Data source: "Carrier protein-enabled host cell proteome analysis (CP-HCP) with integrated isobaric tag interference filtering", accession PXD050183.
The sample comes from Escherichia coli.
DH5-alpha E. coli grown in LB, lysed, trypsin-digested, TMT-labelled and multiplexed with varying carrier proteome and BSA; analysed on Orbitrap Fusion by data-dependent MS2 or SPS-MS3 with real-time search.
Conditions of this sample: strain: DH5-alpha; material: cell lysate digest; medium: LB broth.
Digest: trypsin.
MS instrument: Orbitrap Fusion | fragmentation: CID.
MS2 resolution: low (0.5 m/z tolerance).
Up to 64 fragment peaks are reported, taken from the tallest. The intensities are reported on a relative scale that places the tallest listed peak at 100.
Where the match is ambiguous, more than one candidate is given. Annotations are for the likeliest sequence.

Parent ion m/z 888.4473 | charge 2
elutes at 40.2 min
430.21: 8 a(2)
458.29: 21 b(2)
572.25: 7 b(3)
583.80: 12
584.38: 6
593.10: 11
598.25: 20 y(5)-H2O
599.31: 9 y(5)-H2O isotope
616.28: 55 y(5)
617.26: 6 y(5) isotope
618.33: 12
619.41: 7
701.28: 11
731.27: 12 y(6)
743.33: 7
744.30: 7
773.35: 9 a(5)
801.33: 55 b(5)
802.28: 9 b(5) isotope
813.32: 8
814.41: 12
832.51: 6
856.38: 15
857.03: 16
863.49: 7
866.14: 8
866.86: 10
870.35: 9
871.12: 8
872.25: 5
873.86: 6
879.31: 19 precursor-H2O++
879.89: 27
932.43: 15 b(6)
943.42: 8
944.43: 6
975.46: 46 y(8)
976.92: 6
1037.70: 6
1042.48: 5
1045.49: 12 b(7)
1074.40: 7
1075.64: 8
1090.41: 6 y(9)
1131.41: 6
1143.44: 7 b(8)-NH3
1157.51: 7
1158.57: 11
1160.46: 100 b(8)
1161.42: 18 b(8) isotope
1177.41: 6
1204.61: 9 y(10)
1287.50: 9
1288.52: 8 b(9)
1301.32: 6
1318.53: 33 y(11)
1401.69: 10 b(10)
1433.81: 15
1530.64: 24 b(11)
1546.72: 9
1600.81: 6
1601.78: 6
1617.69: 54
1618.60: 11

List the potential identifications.
(tmt)-LDNNDMIDQLEAR (99%)

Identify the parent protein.
4-hydroxy-3-methylbut-2-en-1-yl diphosphate synthase (flavodoxin) (ispG, P62622), residues 339 to 351.

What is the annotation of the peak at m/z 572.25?
The annotation at m/z 572.25 is b(3), which stands for the first 3 residues (LDN), charge 1+.

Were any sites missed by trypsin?
Missed sites: 0.